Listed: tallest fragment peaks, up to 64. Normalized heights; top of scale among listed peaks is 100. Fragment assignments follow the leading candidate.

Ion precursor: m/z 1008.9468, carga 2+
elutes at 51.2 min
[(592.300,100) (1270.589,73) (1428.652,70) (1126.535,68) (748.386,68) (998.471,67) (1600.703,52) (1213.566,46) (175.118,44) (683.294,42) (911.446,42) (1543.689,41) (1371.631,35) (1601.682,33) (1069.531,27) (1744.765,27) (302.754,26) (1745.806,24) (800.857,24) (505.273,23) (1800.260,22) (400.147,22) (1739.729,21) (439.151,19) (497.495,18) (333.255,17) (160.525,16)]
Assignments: 592.30 [y6], 1270.59 [y14], 1428.65 [y16], 1126.54 [y12], 748.39 [y8], 998.47 [y10], 1600.70 [y18], 1213.57 [y13], 175.12 [y1], 911.45 [y9], 1543.69 [y17], 1371.63 [y15], 1069.53 [y11], 1744.77 [y20], 800.86 [y18^2], 505.27 [y5], 400.15 [b5-NH3]
Putative peptide: NGTGSGN[+0.9840]GTGSGASYGVSGSSVR (very strong)
Modifications: deamidation on N7; Precursor mass error: +0.5 ppm; Bonds covered: 15 of 22; Order not shown by the fragments: N1-T3, G4-S5, G16-V17, G19-V22

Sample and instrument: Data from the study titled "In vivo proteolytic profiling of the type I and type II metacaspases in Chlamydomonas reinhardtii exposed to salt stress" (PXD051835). Species sampled: Chlamydomonas reinhardtii. Sample details: material: cells; extract: N-terminal peptides enriched by strong cation exchange; mix: wild type (light label) and metacaspase mutant (heavy label). The digestion used trypsin. Instrument and fragmentation method: Q Exactive HF, HCD.